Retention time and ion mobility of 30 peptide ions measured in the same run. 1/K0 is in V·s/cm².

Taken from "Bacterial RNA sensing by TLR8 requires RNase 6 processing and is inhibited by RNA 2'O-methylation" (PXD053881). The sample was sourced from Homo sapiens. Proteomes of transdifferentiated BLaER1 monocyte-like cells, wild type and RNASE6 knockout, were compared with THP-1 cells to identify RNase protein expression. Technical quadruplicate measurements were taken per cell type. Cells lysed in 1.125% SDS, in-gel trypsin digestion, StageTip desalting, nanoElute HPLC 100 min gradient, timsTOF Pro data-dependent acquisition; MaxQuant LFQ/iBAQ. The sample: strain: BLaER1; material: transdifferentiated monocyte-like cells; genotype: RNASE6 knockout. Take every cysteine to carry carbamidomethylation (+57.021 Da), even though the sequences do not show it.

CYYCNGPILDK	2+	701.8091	37.8	0.991
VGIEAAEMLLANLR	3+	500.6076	89.6	0.808
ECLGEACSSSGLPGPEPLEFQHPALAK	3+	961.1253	68.5	0.999
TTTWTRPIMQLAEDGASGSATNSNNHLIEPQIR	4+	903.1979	73.6	1.068
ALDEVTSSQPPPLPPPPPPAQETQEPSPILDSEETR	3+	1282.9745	74.5	1.122
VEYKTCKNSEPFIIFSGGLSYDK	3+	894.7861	81.4	0.971
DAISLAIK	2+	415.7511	57.5	0.761
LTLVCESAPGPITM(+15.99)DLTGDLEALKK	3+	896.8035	83.3	0.978
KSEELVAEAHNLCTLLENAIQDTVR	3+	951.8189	92.6	1.020
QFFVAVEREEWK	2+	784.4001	58.5	1.063
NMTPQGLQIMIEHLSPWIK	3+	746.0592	90.8	0.887
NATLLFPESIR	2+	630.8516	67.4	0.912
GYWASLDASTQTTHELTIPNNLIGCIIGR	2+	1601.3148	88.8	1.527
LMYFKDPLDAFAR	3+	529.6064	78.8	0.835
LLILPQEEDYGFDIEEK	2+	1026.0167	82.9	1.175
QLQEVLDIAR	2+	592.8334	57.4	0.884
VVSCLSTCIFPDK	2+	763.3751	62.2	1.035
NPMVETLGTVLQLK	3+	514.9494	84.4	0.808
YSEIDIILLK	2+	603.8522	78.2	0.921
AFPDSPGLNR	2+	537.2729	32.7	0.851
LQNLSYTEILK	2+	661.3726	63.6	0.957
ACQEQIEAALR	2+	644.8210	34.8	0.924
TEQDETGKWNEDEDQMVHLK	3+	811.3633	42.1	0.964
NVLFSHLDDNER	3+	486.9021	39.6	0.759
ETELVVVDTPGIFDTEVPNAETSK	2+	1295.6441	82.4	1.318
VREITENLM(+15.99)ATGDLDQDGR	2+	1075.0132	41.7	1.182
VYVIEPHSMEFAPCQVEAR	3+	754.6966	64.3	0.911
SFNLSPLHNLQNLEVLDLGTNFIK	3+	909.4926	90.7	1.019
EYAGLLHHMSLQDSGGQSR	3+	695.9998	42.4	0.894
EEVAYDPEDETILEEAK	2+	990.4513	64.1	1.133